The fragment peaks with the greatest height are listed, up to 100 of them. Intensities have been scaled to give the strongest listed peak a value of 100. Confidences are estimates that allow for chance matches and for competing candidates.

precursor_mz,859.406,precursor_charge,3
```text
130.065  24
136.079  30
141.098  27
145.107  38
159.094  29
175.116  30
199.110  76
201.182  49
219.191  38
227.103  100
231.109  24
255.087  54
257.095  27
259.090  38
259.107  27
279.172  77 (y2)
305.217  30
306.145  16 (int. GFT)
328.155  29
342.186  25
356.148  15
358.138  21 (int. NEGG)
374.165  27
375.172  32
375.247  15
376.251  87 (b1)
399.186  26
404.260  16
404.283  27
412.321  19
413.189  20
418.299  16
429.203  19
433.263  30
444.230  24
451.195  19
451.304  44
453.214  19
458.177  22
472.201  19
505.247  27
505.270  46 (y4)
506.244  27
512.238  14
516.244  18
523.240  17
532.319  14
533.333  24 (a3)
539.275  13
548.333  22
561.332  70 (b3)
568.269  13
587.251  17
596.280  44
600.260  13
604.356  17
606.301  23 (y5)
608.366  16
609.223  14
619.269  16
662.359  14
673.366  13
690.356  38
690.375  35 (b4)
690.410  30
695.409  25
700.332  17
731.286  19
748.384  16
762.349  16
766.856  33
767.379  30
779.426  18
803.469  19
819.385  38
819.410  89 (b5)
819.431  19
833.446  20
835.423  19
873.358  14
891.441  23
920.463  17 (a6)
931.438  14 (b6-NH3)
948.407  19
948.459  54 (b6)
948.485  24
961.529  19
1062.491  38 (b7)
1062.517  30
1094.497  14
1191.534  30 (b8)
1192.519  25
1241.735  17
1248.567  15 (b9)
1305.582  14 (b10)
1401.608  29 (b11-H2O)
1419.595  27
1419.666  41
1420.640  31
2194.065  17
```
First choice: [iTRAQ8plex]-AGQEEENEGGNIFSGFTPEFL
Match confidence: confident
Modifications: an iTRAQ 8-plex tag on the N-terminus
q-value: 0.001
Measured neutral mass: 2575.196 Da
Order taken from the database: G2-Q3, N11-F16, P18-E19, F20-L21

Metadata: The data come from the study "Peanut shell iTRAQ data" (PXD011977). Source organism: Arachis hypogaea. Sample details: run type: fraction series; material: shell; extract: high-pH reversed-phase peptide fraction; itraq channels: mixed treatment conditions. The proteins were cleaved with trypsin. Instrument of acquisition: TripleTOF 5600.